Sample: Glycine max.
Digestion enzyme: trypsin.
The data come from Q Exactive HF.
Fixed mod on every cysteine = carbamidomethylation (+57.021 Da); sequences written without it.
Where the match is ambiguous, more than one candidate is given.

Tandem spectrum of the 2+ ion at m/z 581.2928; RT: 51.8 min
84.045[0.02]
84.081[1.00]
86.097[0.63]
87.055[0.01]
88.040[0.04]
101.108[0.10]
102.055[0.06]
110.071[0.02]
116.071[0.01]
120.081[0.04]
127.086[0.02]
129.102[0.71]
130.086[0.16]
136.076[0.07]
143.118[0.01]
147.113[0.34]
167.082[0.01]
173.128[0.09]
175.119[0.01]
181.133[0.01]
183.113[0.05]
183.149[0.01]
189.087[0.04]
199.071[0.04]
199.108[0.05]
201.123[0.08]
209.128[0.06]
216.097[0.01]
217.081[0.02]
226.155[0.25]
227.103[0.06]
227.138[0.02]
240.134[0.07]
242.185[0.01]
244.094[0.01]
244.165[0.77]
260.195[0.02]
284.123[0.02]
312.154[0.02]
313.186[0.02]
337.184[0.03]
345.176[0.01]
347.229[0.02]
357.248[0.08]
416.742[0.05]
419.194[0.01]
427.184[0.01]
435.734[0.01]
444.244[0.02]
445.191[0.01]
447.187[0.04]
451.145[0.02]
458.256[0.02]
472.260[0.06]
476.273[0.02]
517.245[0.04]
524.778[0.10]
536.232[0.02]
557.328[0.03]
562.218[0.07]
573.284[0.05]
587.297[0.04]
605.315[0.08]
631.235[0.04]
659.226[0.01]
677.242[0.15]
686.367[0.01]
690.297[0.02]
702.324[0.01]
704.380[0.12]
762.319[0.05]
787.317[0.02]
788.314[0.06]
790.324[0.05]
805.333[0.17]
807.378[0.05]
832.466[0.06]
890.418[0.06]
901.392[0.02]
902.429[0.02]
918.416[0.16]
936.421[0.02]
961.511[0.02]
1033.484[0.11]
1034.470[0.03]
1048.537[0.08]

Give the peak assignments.
147.113 [y1+ +K] | 244.165 [y2+ +P] | 357.248 [y3+ +I] | 587.297 [y5+ +DD] | 807.378 [y7+ +GY] | 936.421 [y8+ +E] | 1033.484 [y9+ +P] | 517.245 [y9++] | 226.155 [b2+ +KP] | 690.297 [b6+] | 805.333 [b7+ +D] | 918.416 [b8+ +I] | 129.102 [y1-H2O+] | 130.086 [y1-NH3+] | 227.138 [y2-NH3+] | 209.128 [b2-NH3+] | 337.184 [b3-H2O+] | 787.317 [b7-H2O+] | 788.314 [b7-NH3+] | 901.392 [b8-NH3+] | 101.108 [a1+] | 890.418 [a8+] | 199.108 [PE-CO internal] | 227.103 [PE internal] | 284.123 [PEG internal] | 447.187 [PEGY internal] | 451.145 [GYDD internal] | 677.242 [PEGYDD internal] | 84.045 [immonium E-H2O] | 84.081 [immonium K-NH3] | 86.097 [immonium L/I] | 88.040 [immonium D] | 102.055 [immonium E] | 136.076 [immonium Y]

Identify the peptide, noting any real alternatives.
KPEGYDDIPK
Chance of being right: 99%
Looks chimeric with: ISEKVEESIK/2 at m/z 581.32, with 201.123 [b2+] | 260.195 [y2+] | 347.229 [y3+] | 458.256 [b4+] | 476.273 [y4+] | 557.328 [b5+] | 605.315 [y5+] | 686.367 [b6+] | 704.380 [y6+] | 961.511 [y8+]